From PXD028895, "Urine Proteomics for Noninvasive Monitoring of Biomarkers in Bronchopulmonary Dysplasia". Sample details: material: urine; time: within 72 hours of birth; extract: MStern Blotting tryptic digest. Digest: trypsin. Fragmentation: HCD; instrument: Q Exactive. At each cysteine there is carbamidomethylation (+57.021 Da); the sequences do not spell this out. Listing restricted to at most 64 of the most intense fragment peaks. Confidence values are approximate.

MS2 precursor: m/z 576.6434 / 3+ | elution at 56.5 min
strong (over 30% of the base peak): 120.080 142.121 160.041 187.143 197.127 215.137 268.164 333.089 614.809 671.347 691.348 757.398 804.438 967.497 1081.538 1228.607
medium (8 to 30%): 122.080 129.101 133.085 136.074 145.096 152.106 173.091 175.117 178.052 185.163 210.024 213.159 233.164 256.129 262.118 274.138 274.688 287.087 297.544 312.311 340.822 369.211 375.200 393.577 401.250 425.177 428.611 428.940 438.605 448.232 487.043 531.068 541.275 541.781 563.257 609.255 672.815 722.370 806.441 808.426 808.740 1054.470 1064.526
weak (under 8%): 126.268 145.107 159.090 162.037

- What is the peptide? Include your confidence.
  LTATIFNYLKDCIR - 0.99

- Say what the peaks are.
  175.12  y_1
448.23  y_3
563.26  y_4
691.35  y_5
804.44  y_6
967.50  y_7
1081.54  y_8
541.28  y_8 2+
1228.61  y_9
614.81  y_9 2+
671.35  y_10 2+
757.40  y_12 2+
215.14  b_2
1064.53  y_8-NH3
197.13  b_2-H2O
268.16  b_3-H2O
369.21  b_4-H2O
187.14  a_2
145.10  int. TA-CO
173.09  int. TA
256.13  int. TAT-H2O
262.12  int. FN
274.14  int. TAT
375.20  int. IFN
425.18  int. FNY
120.08  imm. F
136.07  imm. Y

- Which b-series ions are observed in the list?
  b2.

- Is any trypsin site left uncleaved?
  The missed-cleavage count is 1, with no cut after K10.

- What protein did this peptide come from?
  Alpha-2-macroglobulin-like protein 1 (A2ML1, A8K2U0), residues 808 to 821.